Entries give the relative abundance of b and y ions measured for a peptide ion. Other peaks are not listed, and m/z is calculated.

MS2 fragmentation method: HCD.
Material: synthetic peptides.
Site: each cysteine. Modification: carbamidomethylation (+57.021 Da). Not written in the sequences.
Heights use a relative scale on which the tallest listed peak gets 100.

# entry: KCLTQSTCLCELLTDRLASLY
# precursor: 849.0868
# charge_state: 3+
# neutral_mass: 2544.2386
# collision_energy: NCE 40
mz;INTENSITY;Ion
182.081;100;y1
289.133;14;b2
295.165;27;y2
402.217;19;b3
503.265;16;b4
631.323;17;b5
718.355;10;b6
722.420;26;y6
819.403;18;b7
837.446;25;y7
938.494;69;y8
979.434;20;b8
1051.578;42;y9
1092.518;12;b9
1164.662;15;y10

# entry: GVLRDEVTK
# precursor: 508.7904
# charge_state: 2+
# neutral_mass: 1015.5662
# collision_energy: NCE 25
mz;INTENSITY;Ion
147.113;63;y1
157.097;7;b2
248.160;69;y2
335.680;2;b6 2+
347.229;20;y3
385.214;3;b7 2+
426.282;4;b4
430.745;8;y7 2+
435.738;13;b8 2+
476.271;30;y4
480.280;1;y8 2+
541.309;39;b5
591.298;6;y5
670.352;51;b6
747.400;4;y6
769.420;100;b7
860.484;8;y7
870.468;79;b8

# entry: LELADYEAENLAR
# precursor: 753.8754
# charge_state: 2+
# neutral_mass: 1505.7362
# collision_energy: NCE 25
mz;INTENSITY;Ion
175.119;13;y1
243.134;100;b2
246.156;11;y2
356.218;41;b3
427.255;14;b4
473.283;8;y4
542.282;18;b5
576.270;7;y10 2+
602.326;17;y5
632.812;25;y11 2+
673.363;34;y6
697.333;5;y12 2+
705.345;7;b6
802.405;40;y7
834.388;7;b7
965.469;61;y8
1080.496;66;y9
1151.533;62;y10
1264.617;27;y11
1393.659;4;y12

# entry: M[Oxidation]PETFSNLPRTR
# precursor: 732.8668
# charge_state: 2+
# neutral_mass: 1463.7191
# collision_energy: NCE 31
mz;INTENSITY;Ion
175.119;40;y1
245.095;28;b2
276.167;9;y2
374.138;10;b3
495.778;10;y8 2+
529.320;38;y4
546.301;100;y9 2+
610.823;44;y10 2+
659.349;62;y11 2+
843.480;23;y7
936.413;8;b8
990.548;10;y8
1091.596;26;y9

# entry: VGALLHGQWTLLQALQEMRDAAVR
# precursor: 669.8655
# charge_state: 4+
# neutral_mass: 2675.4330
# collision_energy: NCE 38
mz;INTENSITY;Ion
157.097;18;b2
175.119;79;y1
228.134;20;b3
409.719;24;y7 2+
416.262;50;y4
474.240;13;y8 2+
532.288;11;b10 2+
538.269;11;y9 2+
591.361;9;b6
594.811;38;y10 2+
630.330;80;y11 2+
694.359;100;y12 2+
741.720;12;y19 3+
750.901;85;y13 2+
776.441;31;b8
807.443;41;y14 2+
857.967;20;y15 2+
951.007;12;y16 2+
962.521;9;b9
1043.547;33;y18 2+
1112.076;11;y19 2+
1176.652;13;b11

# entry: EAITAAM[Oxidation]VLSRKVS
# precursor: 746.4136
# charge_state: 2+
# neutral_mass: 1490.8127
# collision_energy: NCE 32
mz;INTENSITY;Ion
201.087;100;b2
314.171;32;b3
415.219;23;b4
486.256;13;b5
503.789;13;y9 2+
539.308;18;y10 2+
589.832;48;y11 2+
646.374;26;y12 2+
681.892;8;y13 2+
689.430;8;y6
693.892;9;b13 2+
1006.571;46;y9
1077.609;46;y10
1178.656;55;y11

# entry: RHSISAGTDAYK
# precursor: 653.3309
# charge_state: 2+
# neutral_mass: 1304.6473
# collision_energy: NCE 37
mz;INTENSITY;Ion
147.113;58;y1
294.167;6;b2
310.176;45;y2
326.680;6;b6 2+
355.191;7;b7 2+
381.213;23;y3
405.714;2;b8 2+
463.235;40;y9 2+
494.283;11;b4
496.240;8;y4
498.746;9;b10 2+
581.315;8;b5
597.288;1;y5
652.353;10;b6
654.309;40;y6
709.374;8;b7
810.422;4;b8
812.378;2;y8
925.463;100;y9
996.486;30;b10
1012.495;2;y10
1159.549;8;b11

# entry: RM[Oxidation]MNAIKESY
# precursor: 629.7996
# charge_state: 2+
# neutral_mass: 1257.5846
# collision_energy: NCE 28
mz;INTENSITY;Ion
182.081;24;y1
269.113;16;y2
310.636;4;b5 2+
398.156;7;y3
435.184;2;b3
478.231;2;y8 2+
495.747;80;b8 2+
526.251;34;y4
539.263;48;b9 2+
549.227;5;b4
620.264;30;b5
639.335;4;y5
733.348;100;b6
861.443;27;b7
990.486;6;b8